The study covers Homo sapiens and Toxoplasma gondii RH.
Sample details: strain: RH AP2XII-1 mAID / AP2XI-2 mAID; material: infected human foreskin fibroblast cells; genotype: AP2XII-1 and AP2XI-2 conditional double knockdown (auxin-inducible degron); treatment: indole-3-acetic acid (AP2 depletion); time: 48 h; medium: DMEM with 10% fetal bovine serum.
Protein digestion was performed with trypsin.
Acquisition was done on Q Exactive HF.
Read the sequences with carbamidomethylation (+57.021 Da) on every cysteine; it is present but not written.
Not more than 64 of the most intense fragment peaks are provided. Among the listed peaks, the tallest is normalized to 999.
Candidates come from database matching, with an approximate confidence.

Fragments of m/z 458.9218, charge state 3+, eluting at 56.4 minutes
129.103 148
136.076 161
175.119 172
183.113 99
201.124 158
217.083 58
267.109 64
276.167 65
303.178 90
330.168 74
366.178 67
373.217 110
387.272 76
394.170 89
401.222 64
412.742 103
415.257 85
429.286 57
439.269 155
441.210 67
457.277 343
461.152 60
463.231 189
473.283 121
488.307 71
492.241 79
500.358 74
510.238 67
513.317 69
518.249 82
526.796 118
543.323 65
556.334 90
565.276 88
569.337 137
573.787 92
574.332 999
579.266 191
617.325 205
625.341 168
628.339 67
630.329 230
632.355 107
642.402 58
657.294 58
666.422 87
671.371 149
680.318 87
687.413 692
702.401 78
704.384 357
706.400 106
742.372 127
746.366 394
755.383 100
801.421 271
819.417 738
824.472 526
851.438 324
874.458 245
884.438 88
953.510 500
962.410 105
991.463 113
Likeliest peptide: KLGGTVDESELVK, probability 0.90
Calculated monoisotopic mass: 1373.7402 Da | Explained intensity: 18% | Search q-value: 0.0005 | Source protein: T-complex protein 1 subunit delta (BN1205_020320, B6KDJ0) | Location: 214-226 | Residues whose order the peaks leave open: K1-T5, E8-S9, E10-K13
Peaks accounted for: y1-H2O (129.103); b5-H2O (439.269); b5 (457.277); y4 (488.307); b7 (671.371); y6 (704.384); y7 (819.417)